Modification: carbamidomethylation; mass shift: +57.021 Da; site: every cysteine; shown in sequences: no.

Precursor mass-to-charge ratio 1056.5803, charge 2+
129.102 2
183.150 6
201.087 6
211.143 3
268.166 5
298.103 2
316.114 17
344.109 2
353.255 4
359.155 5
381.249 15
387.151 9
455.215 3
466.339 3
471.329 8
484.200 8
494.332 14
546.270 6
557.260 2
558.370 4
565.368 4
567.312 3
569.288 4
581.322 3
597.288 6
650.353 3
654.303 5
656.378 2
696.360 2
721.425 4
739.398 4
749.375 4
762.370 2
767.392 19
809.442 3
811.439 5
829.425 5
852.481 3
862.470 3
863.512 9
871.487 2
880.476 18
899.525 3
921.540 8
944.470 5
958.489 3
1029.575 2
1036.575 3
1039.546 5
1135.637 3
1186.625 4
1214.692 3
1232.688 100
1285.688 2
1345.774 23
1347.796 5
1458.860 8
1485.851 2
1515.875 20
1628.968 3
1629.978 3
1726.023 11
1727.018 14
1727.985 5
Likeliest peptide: AEDAPIGLIPVDSLYSPVKK, probability 0.99
PTMs: none
Monoisotopic mass: 2111.1514 Da
Intensity explained: 77%
Order not fixed by the main ion series: A1-E2, S13-L14, Y15-S16, P17-K20
Fragment annotation:
- y1-H2O, 129.102
- PI-CO internal, 183.150
- b2, 201.087
- PI internal, 211.143
- PIG internal, 268.166
- b3-H2O, 298.103
- b3, 316.114
- a4, 359.155
- PIGL internal, 381.249
- b4, 387.151
- y4, 471.329
- b5, 484.200
- PIGLI internal, 494.332
- b6, 597.288
- b7, 654.303
- y6, 721.425
- a8, 739.398
- b8, 767.392
- a9, 852.481
- b9-H2O, 862.470
- y16++, 863.512
- b9, 880.476
- y8, 921.540
- y9, 1036.575
- y10, 1135.637
- y11, 1232.688
- y12, 1345.774
- y13, 1458.860
- y14, 1515.875
- y15, 1628.968
- y15 M+1, 1629.978
- y16, 1726.023
- y16 M+1, 1727.018

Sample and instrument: Enzymatic digestion was performed using trypsin. Acquisition details: instrument Orbitrap Exploris 480, fragmentation HCD.